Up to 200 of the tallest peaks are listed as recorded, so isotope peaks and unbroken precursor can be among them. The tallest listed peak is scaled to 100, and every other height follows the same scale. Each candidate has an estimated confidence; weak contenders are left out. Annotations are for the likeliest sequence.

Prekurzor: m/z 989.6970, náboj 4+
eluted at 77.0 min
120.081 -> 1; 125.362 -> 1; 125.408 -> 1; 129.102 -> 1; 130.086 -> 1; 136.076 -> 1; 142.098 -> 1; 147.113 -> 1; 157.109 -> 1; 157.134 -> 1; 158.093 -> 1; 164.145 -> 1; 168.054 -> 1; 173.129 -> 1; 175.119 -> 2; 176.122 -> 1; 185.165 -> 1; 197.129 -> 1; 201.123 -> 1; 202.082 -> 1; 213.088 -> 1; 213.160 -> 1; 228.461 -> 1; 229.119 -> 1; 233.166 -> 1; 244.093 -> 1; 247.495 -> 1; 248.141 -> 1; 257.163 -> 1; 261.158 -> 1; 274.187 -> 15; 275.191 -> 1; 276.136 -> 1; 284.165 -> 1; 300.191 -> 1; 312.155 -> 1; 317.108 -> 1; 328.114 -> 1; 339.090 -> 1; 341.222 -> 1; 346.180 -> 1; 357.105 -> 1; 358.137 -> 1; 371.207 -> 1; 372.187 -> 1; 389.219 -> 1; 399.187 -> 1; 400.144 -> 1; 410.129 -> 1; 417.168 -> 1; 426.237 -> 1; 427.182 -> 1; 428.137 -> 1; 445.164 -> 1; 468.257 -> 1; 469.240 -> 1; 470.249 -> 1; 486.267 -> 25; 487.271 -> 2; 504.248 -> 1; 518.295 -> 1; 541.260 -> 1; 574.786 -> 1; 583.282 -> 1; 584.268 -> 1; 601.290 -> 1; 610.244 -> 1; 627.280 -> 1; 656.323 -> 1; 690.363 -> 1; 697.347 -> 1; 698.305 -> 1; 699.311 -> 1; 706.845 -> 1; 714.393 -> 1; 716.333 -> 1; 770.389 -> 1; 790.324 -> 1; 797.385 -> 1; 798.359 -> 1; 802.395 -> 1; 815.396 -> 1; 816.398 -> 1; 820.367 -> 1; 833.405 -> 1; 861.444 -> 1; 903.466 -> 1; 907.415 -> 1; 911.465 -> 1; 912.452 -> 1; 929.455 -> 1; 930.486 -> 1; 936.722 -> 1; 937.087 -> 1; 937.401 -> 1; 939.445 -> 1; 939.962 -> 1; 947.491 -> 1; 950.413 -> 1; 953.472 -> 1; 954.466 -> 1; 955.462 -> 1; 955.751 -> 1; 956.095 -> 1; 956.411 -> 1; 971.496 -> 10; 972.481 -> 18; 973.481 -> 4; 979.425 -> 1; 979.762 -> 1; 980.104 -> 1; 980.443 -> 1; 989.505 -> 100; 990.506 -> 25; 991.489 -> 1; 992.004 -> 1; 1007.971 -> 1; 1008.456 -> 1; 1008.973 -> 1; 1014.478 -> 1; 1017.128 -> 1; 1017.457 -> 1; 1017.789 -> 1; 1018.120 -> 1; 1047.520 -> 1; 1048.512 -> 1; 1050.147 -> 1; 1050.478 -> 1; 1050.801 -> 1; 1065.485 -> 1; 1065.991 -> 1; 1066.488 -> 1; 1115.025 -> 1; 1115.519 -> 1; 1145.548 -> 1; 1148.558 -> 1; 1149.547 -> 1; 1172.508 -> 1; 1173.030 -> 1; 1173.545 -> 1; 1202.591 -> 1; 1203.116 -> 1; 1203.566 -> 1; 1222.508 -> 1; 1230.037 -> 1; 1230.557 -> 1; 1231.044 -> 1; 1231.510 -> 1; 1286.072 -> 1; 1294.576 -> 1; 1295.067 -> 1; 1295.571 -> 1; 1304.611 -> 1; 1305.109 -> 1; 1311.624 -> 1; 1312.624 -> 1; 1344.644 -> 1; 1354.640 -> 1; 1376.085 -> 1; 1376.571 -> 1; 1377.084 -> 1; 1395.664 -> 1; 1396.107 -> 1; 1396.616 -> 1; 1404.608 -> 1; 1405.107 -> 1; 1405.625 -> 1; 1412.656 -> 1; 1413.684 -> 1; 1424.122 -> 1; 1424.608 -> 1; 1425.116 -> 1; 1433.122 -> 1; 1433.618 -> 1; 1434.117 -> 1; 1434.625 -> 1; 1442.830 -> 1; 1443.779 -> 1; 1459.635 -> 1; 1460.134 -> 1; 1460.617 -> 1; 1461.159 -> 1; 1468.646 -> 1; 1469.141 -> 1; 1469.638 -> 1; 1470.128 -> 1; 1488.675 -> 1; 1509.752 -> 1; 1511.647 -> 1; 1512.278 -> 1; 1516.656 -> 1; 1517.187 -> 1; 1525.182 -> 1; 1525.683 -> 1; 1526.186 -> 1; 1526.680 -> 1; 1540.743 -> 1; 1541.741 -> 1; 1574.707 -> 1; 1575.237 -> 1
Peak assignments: imm F = 120.081 | y1-H2O = 129.102 | y1-NH3 = 130.086 | imm Y = 136.076 | y1 = 147.113 | b2 = 202.082 | internal DGA = 244.093 | y2 = 261.158 | internal SLV = 300.191 | b3 = 317.108 | b4-NH3 = 357.105 | internal NDGA = 358.137 | internal LSGN = 372.187 | b5-NH3 = 428.137 | b5 = 445.164 | y5 = 518.295 | y12++ = 574.786 | y13++ = 656.323 | y14++ = 706.845 | b8-H2O = 790.324 | y23+++ = 820.367 | y9 = 903.466 | b9 = 907.415 | y18++ = 939.445 | y27+++ = 955.751 | y10-H2O = 972.481 | y10-H2O isotope = 973.481 | y28+++ = 979.425 | y28+++ isotope = 979.762 | y28+++ 2nd isotope = 980.104 | y28+++ 3rd isotope = 980.443 | y19++ = 1007.971 | y29+++ = 1017.128 | y29+++ isotope = 1017.457 | y29+++ 2nd isotope = 1017.789 | y29+++ 3rd isotope = 1018.120 | y11 = 1047.520 | y30+++ = 1050.147 | y30+++ isotope = 1050.478 | y20++ = 1065.485 | y20++ isotope = 1065.991 | y20++ 2nd isotope = 1066.488 | y21++ = 1115.025 | y21++ isotope = 1115.519 | b12 = 1148.558 | y23++ = 1230.037 | y24-NH3++ = 1286.072 | y24++ = 1294.576 | y24++ isotope = 1295.067 | y24++ 2nd isotope = 1295.571 | y13 = 1311.624 | y13 isotope = 1312.624 | y25++ = 1376.085 | y14-NH3 = 1395.664 | b26-NH3++ = 1396.107 | b26-NH3++ isotope = 1396.616 | b26++ = 1404.608 | b26++ isotope = 1405.107 | y14 = 1412.656 | y27-H2O++ = 1424.122 | y27++ = 1433.122 | y27++ isotope = 1433.618 | y27++ 2nd isotope = 1434.117 | y27++ 3rd isotope = 1434.625 | y28-H2O++ = 1459.635 | y28-H2O++ isotope = 1460.134 | y28++ = 1468.646 | y28++ isotope = 1469.141 | y28++ 2nd isotope = 1469.638 | y28++ 3rd isotope = 1470.128 | y29-NH3++ = 1516.656 | y29++ = 1525.182 | y29++ isotope = 1525.683 | y29++ 2nd isotope = 1526.186 | y29++ 3rd isotope = 1526.680 | y30++ = 1574.707
Leading candidate: SNDGAYSLVLAGGYEDDVDHGNFFTYTGSGGRDLSGNK
P(correct): 0.60
Observed mass: 3954.759 Da

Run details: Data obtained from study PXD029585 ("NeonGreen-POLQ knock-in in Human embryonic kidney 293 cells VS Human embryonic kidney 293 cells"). This one is from Homo sapiens. Experimental condition: strain: HEK-293T; material: nuclear extract; extract: mNeonGreen-Trap immunoprecipitation. The proteins underwent trypsin digestion. How were the spectra acquired? On Orbitrap Exploris 480, using HCD.